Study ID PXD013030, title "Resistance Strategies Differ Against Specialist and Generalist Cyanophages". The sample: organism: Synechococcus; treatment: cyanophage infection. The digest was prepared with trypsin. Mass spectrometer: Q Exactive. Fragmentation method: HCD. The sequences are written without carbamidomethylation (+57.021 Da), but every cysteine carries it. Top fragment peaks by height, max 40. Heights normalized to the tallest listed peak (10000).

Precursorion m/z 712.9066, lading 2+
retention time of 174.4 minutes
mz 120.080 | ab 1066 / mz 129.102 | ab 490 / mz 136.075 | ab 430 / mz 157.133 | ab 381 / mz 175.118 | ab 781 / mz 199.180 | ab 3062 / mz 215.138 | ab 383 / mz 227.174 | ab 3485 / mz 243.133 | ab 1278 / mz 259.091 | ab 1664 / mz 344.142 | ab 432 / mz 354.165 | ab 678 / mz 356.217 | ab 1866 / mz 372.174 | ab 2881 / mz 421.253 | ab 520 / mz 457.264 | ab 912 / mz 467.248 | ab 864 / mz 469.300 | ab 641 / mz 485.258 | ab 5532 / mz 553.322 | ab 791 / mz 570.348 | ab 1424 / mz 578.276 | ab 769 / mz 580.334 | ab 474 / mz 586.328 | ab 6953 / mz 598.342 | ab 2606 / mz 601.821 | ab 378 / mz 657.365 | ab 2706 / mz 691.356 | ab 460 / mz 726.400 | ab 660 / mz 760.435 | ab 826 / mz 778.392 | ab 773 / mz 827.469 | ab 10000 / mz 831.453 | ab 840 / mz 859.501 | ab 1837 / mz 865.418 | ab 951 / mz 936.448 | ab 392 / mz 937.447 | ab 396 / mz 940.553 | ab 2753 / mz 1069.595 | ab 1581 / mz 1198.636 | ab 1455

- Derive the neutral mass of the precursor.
  The m/z less the proton mass (1.00728), all multiplied by 2, is 1423.799 Da.

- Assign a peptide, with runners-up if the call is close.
  LLEEILGAPAGSVR
Probability correct: 0.99

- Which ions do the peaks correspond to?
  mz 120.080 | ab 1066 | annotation n/a / mz 129.102 | ab 490 | annotation n/a / mz 136.075 | ab 430 | annotation n/a / mz 157.133 | ab 381 | annotation n/a / mz 175.118 | ab 781 | annotation y(1) / mz 199.180 | ab 3062 | annotation a(2) / mz 215.138 | ab 383 | annotation internal LE-CO / mz 227.174 | ab 3485 | annotation b(2) / mz 243.133 | ab 1278 | annotation internal LE / mz 259.091 | ab 1664 | annotation internal EE / mz 344.142 | ab 432 | annotation n/a / mz 354.165 | ab 678 | annotation internal LEE-H2O / mz 356.217 | ab 1866 | annotation b(3) / mz 372.174 | ab 2881 | annotation internal LEE / mz 421.253 | ab 520 | annotation n/a / mz 457.264 | ab 912 | annotation a(4) / mz 467.248 | ab 864 | annotation b(4)-H2O / mz 469.300 | ab 641 | annotation n/a / mz 485.258 | ab 5532 | annotation b(4) / mz 553.322 | ab 791 | annotation n/a / mz 570.348 | ab 1424 | annotation a(5) / mz 578.276 | ab 769 | annotation n/a / mz 580.334 | ab 474 | annotation b(5)-H2O / mz 586.328 | ab 6953 | annotation y(6) / mz 598.342 | ab 2606 | annotation b(5) / mz 601.821 | ab 378 | annotation n/a / mz 657.365 | ab 2706 | annotation y(7) / mz 691.356 | ab 460 | annotation n/a / mz 726.400 | ab 660 | annotation n/a / mz 760.435 | ab 826 | annotation n/a / mz 778.392 | ab 773 | annotation n/a / mz 827.469 | ab 10000 | annotation y(9) / mz 831.453 | ab 840 | annotation n/a / mz 859.501 | ab 1837 | annotation n/a / mz 865.418 | ab 951 | annotation n/a / mz 936.448 | ab 392 | annotation n/a / mz 937.447 | ab 396 | annotation n/a / mz 940.553 | ab 2753 | annotation y(10) / mz 1069.595 | ab 1581 | annotation y(11) / mz 1198.636 | ab 1455 | annotation y(12)